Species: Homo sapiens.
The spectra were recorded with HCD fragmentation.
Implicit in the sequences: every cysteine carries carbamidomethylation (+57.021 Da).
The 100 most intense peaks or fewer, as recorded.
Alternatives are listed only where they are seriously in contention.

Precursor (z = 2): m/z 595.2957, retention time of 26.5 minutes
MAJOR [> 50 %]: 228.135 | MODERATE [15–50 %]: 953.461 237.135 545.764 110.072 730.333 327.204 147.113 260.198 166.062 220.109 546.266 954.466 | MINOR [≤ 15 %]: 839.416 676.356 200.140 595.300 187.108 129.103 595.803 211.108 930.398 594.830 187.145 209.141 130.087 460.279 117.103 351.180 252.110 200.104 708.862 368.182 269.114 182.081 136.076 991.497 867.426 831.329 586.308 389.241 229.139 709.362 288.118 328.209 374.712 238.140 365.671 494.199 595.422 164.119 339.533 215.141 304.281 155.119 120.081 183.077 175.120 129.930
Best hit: VHNYSEAEIK
Confidence: confident, 99%
Mods: none | Elemental formula: C52H80N14O18 | Explained intensity: 51% | Bonds covered: 8 of 9 | Measured neutral mass: 1188.577 Da
Fragment matches: Imm-H 110.072, y1-H2O 129.103, y1-NH3 130.087, Imm-Y 136.076, y1 147.113, a2 209.141, b2 237.135, b2+i 238.140, int HN 252.110, y2 260.198, int SEA 288.118, b3 351.180, y3 389.241, y4 460.279, y9²⁺ 545.764, y9²⁺+i 546.266, p²⁺ 595.300, p²⁺+i 595.803, y6 676.356, y7 839.416, b8 930.398, y8 953.461, y8+i 954.466